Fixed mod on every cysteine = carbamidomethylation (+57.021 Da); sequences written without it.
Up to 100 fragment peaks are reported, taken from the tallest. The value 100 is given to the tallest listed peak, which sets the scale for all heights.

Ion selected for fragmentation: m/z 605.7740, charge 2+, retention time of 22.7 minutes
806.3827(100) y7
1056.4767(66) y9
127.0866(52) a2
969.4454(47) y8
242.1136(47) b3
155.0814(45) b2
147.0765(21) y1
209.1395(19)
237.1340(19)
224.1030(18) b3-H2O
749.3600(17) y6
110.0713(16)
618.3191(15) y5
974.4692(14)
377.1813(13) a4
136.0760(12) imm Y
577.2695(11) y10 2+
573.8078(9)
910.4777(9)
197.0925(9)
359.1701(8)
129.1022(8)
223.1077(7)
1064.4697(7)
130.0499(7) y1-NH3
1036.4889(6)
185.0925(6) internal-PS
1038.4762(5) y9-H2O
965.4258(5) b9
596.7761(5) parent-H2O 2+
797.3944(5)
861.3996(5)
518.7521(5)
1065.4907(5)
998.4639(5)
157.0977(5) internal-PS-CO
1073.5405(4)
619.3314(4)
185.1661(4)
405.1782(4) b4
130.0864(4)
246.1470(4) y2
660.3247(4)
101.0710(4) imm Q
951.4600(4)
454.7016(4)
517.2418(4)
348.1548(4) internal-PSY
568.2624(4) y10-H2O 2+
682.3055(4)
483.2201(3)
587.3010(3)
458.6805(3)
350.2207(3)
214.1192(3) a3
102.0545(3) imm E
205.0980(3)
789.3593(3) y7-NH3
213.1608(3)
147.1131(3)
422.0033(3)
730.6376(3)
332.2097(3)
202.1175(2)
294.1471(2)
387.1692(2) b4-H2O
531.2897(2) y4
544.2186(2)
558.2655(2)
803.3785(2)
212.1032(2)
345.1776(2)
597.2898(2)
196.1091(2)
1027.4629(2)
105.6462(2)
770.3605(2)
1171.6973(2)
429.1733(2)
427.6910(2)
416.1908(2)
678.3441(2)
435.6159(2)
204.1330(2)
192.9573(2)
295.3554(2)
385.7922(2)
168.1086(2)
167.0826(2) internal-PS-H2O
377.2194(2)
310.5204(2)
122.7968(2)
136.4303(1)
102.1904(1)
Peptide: GPSYGMSREVQ (0.90)
Elemental formula: C50H79N15O18S
Calculated mass: 1209.5448 Da
Precursor error: -9.4 ppm
Observed mass: 1209.533 Da
Order not fixed by the main ion series: R8-E9

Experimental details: Organism of origin: Homo sapiens. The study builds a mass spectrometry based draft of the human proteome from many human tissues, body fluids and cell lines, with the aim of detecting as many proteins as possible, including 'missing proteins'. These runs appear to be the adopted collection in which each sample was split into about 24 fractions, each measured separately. The data were collected using HCD fragmentation.